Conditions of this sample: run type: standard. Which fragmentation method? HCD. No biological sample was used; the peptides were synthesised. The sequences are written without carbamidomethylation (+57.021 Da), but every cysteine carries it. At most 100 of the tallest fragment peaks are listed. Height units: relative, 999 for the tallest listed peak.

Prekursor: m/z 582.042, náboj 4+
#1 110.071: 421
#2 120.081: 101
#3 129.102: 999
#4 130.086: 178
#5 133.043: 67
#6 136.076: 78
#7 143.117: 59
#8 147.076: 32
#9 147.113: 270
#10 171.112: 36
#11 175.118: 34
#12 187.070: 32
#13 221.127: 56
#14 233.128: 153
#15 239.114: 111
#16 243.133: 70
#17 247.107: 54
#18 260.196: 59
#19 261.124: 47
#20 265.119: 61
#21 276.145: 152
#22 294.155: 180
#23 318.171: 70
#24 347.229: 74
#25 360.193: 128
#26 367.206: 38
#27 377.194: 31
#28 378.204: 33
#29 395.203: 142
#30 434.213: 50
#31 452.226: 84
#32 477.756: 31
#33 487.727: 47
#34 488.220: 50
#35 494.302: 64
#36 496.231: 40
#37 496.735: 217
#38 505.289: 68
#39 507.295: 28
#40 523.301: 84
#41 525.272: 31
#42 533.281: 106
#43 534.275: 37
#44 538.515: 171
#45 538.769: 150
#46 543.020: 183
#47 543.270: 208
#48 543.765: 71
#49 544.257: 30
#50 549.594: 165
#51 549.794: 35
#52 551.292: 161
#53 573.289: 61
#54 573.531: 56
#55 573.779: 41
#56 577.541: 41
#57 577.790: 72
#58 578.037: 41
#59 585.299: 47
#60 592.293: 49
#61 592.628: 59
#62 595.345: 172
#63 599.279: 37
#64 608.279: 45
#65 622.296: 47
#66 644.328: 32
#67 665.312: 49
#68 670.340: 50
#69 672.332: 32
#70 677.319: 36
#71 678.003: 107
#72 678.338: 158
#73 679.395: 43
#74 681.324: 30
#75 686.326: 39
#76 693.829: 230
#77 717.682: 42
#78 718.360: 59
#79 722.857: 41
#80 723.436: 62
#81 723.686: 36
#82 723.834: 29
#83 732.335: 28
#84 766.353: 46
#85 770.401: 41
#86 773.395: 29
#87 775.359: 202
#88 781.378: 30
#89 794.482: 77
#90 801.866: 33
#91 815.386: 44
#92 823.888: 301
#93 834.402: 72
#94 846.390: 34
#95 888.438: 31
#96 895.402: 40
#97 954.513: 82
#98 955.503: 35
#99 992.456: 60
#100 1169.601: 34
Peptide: GVHTGVKPYGCSQCAKTFSLK
Estimated confidence: 0.99
PTMs: only the fixed ones
Elemental formula: C101H161N29O30S2
Explained intensity: 71%
Backbone bonds with an ion: 19 of 20
Peak assignments:
a2: 129.102
immonium H: 110.071
y14^2: 823.888
y1: 147.113
y12^2: 693.829
y19^4+i: 543.270
y13^2: 775.359
y19^4: 543.020
b3: 294.155
y1-NH3: 130.086
y5: 595.345
y14^3: 549.594
b6: 551.292
y18^3+i: 678.338
PY-CO internal: 233.128
b6^2: 276.145
b4: 395.203
HT internal: 239.114
y18^3: 678.003
b6-H2O: 533.281
immonium F: 120.081
a6: 523.301
b5: 452.226
y8: 954.513
immonium Y: 136.076
y7: 794.482
y3: 347.229
parent-NH3^4: 577.790
immonium C(cam): 133.043
y4: 494.302
y6: 723.436
y2: 260.196
y15^3+i: 592.628
b5-H2O: 434.213
y15^3: 592.293
y11^2: 665.312
PY internal: 261.124
y10^2: 585.299
b12^2: 622.296
b14^2: 766.353
y14-NH3^2: 815.386
b7: 679.395
parent-NH3^4+i: 578.037
parent-H2O^4: 577.541
b13^2: 686.326
a4: 367.206
y19^3: 723.686
b13-H2O^2: 677.319
y10: 1169.601
b15^2: 801.866
y17^3: 644.328
y8^2: 477.756
b4-H2O: 377.194